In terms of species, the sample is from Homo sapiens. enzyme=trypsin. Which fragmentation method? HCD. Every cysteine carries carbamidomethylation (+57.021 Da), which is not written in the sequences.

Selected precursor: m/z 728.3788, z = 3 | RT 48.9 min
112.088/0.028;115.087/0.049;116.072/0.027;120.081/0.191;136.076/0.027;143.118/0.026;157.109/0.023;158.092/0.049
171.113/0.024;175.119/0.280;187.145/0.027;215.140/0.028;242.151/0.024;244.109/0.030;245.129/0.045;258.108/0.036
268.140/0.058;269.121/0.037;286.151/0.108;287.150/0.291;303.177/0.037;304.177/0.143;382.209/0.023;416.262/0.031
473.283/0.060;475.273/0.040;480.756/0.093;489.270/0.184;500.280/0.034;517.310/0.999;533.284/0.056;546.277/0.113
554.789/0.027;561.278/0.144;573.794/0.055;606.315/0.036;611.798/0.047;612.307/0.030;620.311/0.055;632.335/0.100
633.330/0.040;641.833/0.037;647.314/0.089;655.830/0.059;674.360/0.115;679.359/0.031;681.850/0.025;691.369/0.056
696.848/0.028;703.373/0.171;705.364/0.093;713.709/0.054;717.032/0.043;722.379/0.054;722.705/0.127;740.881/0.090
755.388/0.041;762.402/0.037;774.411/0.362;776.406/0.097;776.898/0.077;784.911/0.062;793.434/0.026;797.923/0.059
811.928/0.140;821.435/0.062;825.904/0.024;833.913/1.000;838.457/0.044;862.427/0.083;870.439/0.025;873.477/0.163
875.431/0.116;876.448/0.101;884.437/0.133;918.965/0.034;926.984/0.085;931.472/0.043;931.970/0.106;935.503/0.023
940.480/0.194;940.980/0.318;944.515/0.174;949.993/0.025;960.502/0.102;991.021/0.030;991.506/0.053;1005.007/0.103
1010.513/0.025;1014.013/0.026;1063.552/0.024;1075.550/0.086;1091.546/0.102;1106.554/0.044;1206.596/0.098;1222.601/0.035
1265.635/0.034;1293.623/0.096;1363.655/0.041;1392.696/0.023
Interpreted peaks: b(14)++ at 833.913 | y(4) at 517.310 | y(7) at 774.411 | b(16)++ at 940.980 | b(2)-NH3 at 287.150 | y(1) at 175.119 | y(16)++ at 940.480 | imm. F at 120.081 | b(7)++ at 489.270 | y(9) at 944.515 | y(6) at 703.373 | y(8) at 873.477 | b(4) at 561.278 | b(2) at 304.177 | y(14)++ at 811.928 | b(15)++ at 884.437 | parent-NH3+++ at 722.705 | b(15)-H2O++ at 875.431 | b(5) at 674.360 | b(8)-NH3++ at 546.277 | y(2)-NH3 at 286.151 | b(16)-H2O++ at 931.970 | b(17)++ at 1005.007 | b(7)-NH3 at 960.502 | b(8)-NH3 at 1091.546 | y(15)++ at 876.448 | y(5) at 632.335 | y(11) at 1206.596 | b(13)++ at 776.406 | b(10)-NH3 at 1293.623 | b(7)-NH3++ at 480.756 | b(11)++ at 705.364 | b(12)++ at 740.881 | b(10)-NH3++ at 647.314 | y(10) at 1075.550 | b(6) at 821.435 | b(10)++ at 655.830 | a(4) at 533.284 | b(9)++ at 620.311 | parent-H2O+++ at 722.379 | y(1)-NH3 at 158.092 | b(9)-NH3++ at 611.798 | y(16)-H2O++ at 931.472 | y(13)++ at 755.388 | y(2) at 303.177 | internal QE at 258.108 | y(4)-NH3 at 500.280 | y(3) at 416.262 | y(17)+++ at 679.359 | imm. R-NH3 at 112.088 | b(11)-NH3++ at 696.848 | internal TL at 215.140 | internal TL-CO at 187.145 | b(8)++ at 554.789 | a(6) at 793.434 | internal AV-CO at 143.118 | y(12)++ at 681.850 | internal LQ at 242.151 | internal AV at 171.113 | b(11)-NH3 at 1392.696 | y(1)-H2O at 157.109
Top candidate: FRQELFRMMAVAADTLQR (confidence 0.99)
Modifications: none
Formula: C95H155N29O26S2
Calculated monoisotopic mass: 2182.1139 Da
Error: +0.3 ppm
Matched intensity: 83%
Source protein: Beta-Ala-His dipeptidase (CNDP1, Q96KN2)
Protein positions: 70-87
Protein's organism: Homo sapiens
Precursor neutral mass: 2182.115 Da
Order not fixed by the main ion series: none